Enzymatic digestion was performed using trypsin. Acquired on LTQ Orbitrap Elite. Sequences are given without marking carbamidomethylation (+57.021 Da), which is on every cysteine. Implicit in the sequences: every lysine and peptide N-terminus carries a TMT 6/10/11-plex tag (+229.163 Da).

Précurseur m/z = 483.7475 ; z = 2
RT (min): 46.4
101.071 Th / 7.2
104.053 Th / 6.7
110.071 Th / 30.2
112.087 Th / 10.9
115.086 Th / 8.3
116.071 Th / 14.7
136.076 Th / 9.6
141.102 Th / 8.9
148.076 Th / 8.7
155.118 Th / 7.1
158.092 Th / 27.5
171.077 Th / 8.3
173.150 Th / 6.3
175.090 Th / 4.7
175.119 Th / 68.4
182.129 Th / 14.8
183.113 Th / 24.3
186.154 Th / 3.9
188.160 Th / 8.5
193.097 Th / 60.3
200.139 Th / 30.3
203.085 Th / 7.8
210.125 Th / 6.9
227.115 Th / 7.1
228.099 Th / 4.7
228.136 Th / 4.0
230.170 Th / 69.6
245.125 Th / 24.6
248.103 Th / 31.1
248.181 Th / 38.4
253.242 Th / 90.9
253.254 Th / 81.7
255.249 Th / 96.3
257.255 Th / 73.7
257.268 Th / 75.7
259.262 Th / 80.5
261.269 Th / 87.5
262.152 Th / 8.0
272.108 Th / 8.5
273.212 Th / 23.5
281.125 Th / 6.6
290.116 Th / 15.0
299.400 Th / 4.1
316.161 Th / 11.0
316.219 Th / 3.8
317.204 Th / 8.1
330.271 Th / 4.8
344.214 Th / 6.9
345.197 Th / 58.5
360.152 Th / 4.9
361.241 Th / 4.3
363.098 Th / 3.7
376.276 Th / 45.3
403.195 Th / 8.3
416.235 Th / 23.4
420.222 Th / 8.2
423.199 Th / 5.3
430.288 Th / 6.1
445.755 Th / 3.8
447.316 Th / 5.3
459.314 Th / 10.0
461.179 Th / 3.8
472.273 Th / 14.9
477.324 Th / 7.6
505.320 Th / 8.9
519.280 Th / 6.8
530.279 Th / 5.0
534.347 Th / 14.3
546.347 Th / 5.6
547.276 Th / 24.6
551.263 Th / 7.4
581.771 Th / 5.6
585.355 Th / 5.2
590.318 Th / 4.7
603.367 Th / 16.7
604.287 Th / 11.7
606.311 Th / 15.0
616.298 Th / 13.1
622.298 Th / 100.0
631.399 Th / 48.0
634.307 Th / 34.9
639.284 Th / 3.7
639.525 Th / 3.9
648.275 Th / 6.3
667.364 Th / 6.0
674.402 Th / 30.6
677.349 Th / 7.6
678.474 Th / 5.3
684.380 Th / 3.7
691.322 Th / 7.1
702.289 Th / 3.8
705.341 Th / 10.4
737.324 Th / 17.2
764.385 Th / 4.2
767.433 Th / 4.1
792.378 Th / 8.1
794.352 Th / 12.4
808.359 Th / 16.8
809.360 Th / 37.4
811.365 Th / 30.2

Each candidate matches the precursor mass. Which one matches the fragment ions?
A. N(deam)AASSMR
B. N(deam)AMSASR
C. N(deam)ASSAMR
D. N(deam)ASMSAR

The answer is B, N(deam)AMSASR. Matched b and y ions by option: 6 for A, 11 for B, 6 for C and 7 for D.

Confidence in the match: firm, 99%
Matched peaks: 104.053 [Imm-M], 112.087 [Imm-R-NH3], 158.092 [y1-NH3], 175.119 [y1], 230.170 [tag ion], 245.125 [y2-NH3], 262.152 [y2], 272.108 [internal AMS-H2O], 290.116 [internal AMS], 316.161 [y3-NH3], 317.204 [a1], 345.197 [b1], 403.195 [y4-NH3], 416.235 [b2], 420.222 [y4], 519.280 [a3], 547.276 [b3], 551.263 [y5], 604.287 [y6-H2O], 606.311 [a4], 616.298 [b4-H2O], 622.298 [y6], 634.307 [b4], 677.349 [a5], 705.341 [b5], 764.385 [a6], 792.378 [b6]